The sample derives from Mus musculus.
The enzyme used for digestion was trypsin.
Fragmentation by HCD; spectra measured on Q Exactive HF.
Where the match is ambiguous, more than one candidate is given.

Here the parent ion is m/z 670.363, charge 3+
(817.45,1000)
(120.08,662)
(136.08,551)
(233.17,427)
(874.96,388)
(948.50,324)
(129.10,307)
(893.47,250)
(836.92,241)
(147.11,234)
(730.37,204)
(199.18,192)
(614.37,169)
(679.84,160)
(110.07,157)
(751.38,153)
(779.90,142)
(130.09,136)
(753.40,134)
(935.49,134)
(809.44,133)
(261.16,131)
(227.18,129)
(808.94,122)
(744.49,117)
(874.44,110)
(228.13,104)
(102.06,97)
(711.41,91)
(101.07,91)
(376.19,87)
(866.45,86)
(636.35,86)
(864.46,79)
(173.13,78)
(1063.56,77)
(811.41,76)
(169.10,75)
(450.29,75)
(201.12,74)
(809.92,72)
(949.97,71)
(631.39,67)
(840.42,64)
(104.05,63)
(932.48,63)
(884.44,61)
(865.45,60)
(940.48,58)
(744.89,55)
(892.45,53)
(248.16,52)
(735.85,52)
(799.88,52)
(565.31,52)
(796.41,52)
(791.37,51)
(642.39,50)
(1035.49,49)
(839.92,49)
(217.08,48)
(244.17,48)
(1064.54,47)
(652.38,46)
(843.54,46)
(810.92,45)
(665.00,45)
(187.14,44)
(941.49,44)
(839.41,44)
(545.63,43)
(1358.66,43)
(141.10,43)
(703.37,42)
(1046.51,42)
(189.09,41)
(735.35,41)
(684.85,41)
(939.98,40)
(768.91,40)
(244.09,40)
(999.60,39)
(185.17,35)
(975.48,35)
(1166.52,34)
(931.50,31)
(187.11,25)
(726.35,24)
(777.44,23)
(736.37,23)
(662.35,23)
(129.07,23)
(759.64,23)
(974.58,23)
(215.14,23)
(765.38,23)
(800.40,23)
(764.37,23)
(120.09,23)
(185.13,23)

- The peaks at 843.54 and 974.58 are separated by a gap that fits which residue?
  The step is 131.04; methionine (M) has residue mass 131.04 and matches it.

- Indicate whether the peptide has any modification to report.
  No.

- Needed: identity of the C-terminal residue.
  K (lysine).

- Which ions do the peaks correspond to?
  imm Q = 101.07, imm M = 104.05, imm F = 120.08, y1-H2O = 129.10, y1-NH3 = 130.09, imm Y = 136.08, y1 = 147.11, int. IS-CO = 173.13, int. IS = 201.12, a2 = 233.17, b2 = 261.16, b3 = 376.19, y5-NH3 = 614.37, y5 = 631.39, y11++ = 711.41, b6-H2O = 726.35, y6 = 744.49, y12++ = 768.91, y13-NH3++ = 808.94, y13-NH3++ 13C = 809.44, b13++ = 811.41, y13++ = 817.45, y7 = 843.54, y14-NH3++ = 866.45, y14++ = 874.96, y15-NH3++ = 939.98, y15-NH3++ 13C = 940.48, y15++ = 948.50, y8 = 974.58, b8 = 1035.49, b9 = 1166.52

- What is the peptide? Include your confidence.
  IFDPDRYQMVISRLQK, 99%

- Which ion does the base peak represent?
  The m/z 817.45 peak is y13++, meaning the last 13 residues (PDRYQMVISRLQK), charge 2+.

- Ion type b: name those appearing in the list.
  b2, b3, b8, b9 and b13.